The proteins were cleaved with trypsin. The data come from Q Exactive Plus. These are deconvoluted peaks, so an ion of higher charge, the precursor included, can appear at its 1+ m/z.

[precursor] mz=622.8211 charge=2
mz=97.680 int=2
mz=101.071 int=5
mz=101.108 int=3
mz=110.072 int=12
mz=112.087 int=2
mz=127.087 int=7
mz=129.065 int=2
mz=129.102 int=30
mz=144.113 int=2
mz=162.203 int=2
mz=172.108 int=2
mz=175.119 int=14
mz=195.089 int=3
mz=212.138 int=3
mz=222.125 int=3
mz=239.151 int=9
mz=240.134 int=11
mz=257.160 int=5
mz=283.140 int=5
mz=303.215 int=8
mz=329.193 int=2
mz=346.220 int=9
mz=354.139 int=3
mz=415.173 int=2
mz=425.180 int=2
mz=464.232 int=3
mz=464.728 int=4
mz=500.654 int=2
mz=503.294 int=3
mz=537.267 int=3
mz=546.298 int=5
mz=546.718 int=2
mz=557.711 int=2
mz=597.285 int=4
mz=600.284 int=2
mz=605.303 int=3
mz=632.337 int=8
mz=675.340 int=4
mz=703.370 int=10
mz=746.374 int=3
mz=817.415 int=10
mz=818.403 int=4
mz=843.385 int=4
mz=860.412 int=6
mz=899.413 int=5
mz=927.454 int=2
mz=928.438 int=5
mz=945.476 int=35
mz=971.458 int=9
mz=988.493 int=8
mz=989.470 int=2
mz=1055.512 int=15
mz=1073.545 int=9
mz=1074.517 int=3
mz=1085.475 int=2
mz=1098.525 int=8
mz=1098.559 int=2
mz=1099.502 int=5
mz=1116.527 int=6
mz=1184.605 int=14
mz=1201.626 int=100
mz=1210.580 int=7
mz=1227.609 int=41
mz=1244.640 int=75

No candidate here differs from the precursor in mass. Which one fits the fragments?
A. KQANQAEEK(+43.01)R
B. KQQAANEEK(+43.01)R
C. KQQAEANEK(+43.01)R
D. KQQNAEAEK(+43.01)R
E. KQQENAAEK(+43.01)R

The answer is D.

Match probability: 0.90
Explained peaks: y1 +R at 175.119 | y2 +K(+43.01) at 346.220 | y4 +AE at 546.298 | y5 +E at 675.340 | y6 +A at 746.374 | y7 +N at 860.412 | y8 +Q at 988.493 | y9 +Q at 1116.527 | b2 +KQ at 257.160 | b8 at 899.413 | y2-NH3 at 329.193 | y7-NH3 at 843.385 | y8-NH3 at 971.458 | y9-H2O at 1098.525 | y9-NH3 at 1099.502 | b2-H2O at 239.151 | b2-NH3 at 240.134 | a1 at 101.108 | imm(Q) at 101.071 | imm(R-NH3) at 112.087